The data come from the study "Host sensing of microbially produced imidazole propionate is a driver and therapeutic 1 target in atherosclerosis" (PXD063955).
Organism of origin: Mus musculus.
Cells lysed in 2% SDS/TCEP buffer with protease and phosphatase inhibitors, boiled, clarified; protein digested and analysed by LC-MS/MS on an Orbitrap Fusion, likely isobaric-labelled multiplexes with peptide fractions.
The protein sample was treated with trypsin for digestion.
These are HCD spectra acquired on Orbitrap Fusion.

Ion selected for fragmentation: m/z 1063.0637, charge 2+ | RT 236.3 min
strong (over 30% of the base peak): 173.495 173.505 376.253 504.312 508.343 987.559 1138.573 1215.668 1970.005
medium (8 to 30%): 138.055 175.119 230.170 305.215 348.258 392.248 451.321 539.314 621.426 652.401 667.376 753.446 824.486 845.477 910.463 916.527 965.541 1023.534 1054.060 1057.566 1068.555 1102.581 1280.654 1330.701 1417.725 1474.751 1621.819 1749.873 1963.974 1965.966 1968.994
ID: [+304.2071]-SFLTAEDC[+57.0215]FELGK[+304.2071]
Confidence: 0.99
Other possibilities: none
Monoisotopic mass: 2124.1058 Da | Precursor error: +3.3 ppm | Explained intensity: 22% | Protein match: Prolyl 4-hydroxylase subunit alpha-1 (P4ha1, Q60715) | Taxon: Mus musculus | Neutral mass: 2124.113 Da
Annotated peaks: 305.215: cleaved tag, 392.248: b1, 451.321: y1, 508.343: y2, 539.314: b2, 621.426: y3, 652.401: b3, 753.446: b4, 824.486: b5, 1054.060: precursor-18^2+, 1057.566: y6, 1068.555: b7